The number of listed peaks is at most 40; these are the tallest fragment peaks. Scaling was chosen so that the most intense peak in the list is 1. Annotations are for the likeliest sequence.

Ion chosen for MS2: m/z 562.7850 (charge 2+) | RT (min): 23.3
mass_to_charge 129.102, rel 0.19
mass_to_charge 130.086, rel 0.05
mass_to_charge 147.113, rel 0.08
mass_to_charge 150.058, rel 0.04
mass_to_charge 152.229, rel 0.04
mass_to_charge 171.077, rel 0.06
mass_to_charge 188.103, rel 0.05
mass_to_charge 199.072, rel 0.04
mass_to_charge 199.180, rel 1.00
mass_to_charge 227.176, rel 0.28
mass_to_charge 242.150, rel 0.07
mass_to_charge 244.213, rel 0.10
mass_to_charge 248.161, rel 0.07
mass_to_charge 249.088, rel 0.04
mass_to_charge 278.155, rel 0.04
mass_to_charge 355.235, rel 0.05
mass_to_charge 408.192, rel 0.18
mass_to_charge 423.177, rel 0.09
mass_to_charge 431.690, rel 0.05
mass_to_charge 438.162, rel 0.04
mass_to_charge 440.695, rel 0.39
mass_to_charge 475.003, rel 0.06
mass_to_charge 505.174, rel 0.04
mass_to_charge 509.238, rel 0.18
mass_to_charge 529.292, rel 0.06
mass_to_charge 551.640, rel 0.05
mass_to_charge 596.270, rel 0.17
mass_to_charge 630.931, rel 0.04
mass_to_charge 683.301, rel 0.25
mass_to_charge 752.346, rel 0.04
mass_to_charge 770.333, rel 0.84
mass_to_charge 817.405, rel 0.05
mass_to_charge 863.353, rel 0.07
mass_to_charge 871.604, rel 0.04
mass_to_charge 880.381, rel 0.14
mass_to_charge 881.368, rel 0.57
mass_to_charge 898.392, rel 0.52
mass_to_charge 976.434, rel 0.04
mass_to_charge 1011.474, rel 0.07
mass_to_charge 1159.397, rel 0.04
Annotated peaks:
y1 +K: 147.11
y2 +T: 248.16
y3 +C(cam): 408.19
y4 +T: 509.24
y5 +S: 596.27
y6 +S: 683.30
y7 +S: 770.33
y8 +Q: 898.39
y9 +L: 1011.47
b2 +LL: 227.18
b3 +Q: 355.24
b5 +SS: 529.29
y1-18: 129.10
y1-17: 130.09
y8-18: 880.38
y8-17: 881.37
y8-18^2: 440.70
a2: 199.18
int(LQ): 242.15
Candidate: LLQSSSTC(cam)TK
Confidence in the match: 99%
Modifications: carbamidomethylation on C8
Explained intensity: 83%
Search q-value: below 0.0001
Species: Entamoeba histolytica
Order not shown by the fragments: none

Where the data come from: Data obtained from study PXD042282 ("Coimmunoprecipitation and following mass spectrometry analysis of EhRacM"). In terms of species, the sample is from Entamoeba histolytica HM-1:IMSS. Recorded for this sample: strain: HM-1:IMSS; material: trophozoites; genotype: HA-EhRacM overexpression; treatment: DSP crosslinking; medium: BIS medium; extract: anti-HA co-immunoprecipitation eluate. The digest was prepared with trypsin. Instrument: Orbitrap Fusion Lumos.